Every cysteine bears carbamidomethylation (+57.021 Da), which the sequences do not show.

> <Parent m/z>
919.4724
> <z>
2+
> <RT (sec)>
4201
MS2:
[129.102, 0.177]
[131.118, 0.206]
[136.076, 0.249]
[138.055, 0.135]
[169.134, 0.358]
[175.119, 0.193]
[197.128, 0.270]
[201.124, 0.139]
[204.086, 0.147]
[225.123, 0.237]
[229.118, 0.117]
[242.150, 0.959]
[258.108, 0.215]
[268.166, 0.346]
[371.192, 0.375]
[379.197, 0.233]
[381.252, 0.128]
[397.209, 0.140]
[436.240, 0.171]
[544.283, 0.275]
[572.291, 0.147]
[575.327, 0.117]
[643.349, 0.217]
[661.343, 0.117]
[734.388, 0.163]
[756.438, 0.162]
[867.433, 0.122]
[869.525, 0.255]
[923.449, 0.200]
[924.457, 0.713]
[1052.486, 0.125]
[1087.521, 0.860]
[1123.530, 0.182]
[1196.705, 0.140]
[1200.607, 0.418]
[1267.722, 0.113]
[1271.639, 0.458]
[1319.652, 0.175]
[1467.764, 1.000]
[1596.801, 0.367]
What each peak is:
* 1467.764 = y12
* 242.150 = b2
* 1087.521 = y8
* 924.457 = y7
* 1271.639 = y10
* 1200.607 = y9
* 371.192 = b3
* 1596.801 = y13
* 169.134 = internal PV-CO
* 268.166 = internal PVA
* 197.128 = internal PV
* 136.076 = Y immonium
* 225.123 = b2-NH3
* 258.108 = internal QE
* 175.119 = y1
* 734.388 = y12^2+
* 397.209 = internal EPVA
* 381.252 = internal PVAL
* 867.433 = y6
* 575.327 = y4
Putative peptide: LQEPVALYGYETIWR
Match confidence: 0.90
Close rivals: n/a
PTMs: none
Elemental formula: C87H128N20O24
Monoisotopic mass: 1836.9410 Da
Mass error: -5.9 ppm
Explained intensity: 69%
Bond coverage: 9 of 14
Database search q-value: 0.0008
Protein: Sarcosine dehydrogenase (PSYICH_LOCUS4877, A0A9P0GBV2)
Protein positions: 794-808
Termini: one end was not made by the enzyme
Residues whose order the peaks leave open: L1-Q2, P4-V5, Y10-E11, T12-W14

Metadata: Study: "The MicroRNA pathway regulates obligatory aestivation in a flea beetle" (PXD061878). The sample was sourced from Psylliodes chrysocephalus. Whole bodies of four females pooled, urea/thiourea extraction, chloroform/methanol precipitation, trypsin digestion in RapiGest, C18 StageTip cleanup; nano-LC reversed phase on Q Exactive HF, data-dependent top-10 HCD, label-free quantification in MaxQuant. Enzyme used for proteolysis: trypsin. Fragmented by HCD.